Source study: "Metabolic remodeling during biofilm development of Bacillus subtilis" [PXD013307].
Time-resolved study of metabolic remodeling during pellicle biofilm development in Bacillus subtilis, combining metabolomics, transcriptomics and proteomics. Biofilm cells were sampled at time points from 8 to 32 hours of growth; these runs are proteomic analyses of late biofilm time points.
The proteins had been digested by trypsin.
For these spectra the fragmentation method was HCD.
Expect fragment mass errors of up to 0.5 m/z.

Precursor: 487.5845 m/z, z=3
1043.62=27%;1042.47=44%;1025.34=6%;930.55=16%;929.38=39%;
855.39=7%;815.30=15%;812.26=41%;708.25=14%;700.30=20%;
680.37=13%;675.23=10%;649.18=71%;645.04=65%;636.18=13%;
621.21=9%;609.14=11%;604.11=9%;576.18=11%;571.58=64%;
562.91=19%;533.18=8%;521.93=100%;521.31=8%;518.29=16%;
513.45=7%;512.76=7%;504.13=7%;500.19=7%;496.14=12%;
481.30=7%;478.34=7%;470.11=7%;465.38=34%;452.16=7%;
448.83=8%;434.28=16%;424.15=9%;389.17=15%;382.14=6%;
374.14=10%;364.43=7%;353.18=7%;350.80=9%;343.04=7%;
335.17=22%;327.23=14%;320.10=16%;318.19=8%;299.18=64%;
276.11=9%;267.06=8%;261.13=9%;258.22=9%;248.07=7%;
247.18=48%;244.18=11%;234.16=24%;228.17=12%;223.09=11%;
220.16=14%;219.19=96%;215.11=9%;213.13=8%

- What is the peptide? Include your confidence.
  {"TAFVLNDHEVTSK": "secure, 99%"}

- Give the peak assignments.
    521.93 y9^2
  645.04 y11^2
  571.58 y10^2
  1042.47 y9
  929.38 y8
  465.38 y8^2
  1043.62 y9 isotope
  234.16 y2
  335.17 y3
  700.30 y6
  434.28 y4
  930.55 y8 isotope
  320.10 b3
  815.30 y7
  680.37 y12^2
  350.80 y6^2
  318.19 y3-17
  512.76 y9-18^2

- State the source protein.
  Adenine deaminase (adeC, P39761), residues 214 to 226.

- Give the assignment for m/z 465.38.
  The m/z 465.38 peak is y8^2, meaning the last 8 residues (NDHEVTSK), charge 2+.